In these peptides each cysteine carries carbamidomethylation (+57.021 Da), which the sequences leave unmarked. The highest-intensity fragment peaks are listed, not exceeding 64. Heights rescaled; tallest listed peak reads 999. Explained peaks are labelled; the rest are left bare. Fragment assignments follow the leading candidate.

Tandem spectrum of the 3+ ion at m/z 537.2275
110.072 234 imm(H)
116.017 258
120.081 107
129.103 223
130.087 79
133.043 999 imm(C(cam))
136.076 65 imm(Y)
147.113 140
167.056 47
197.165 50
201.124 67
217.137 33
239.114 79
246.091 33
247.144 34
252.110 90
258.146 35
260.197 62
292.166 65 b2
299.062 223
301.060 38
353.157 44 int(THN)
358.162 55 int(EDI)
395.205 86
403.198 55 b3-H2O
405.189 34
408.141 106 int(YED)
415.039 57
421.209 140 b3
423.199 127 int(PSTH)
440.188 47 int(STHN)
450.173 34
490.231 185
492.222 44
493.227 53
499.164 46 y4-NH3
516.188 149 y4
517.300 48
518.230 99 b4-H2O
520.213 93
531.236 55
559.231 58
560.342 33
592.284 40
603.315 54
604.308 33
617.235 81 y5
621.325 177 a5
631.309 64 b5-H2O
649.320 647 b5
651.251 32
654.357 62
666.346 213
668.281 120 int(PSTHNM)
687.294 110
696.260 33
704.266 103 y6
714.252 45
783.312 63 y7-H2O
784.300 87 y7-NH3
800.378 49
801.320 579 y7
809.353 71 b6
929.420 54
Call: KYEDICPSTHNMD 99%
Molecular formula: C66H100N18O25S2
Calculated mass: 1608.6548 Da
Order not shown by the fragments: K1-Y2, D4-I5, H10-D13

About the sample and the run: The analysed material came from Homo sapiens. Sample conditions: strain: HEK293T; material: cells; method: Q Exactive, data-dependent MS/MS. The data were collected using HCD fragmentation.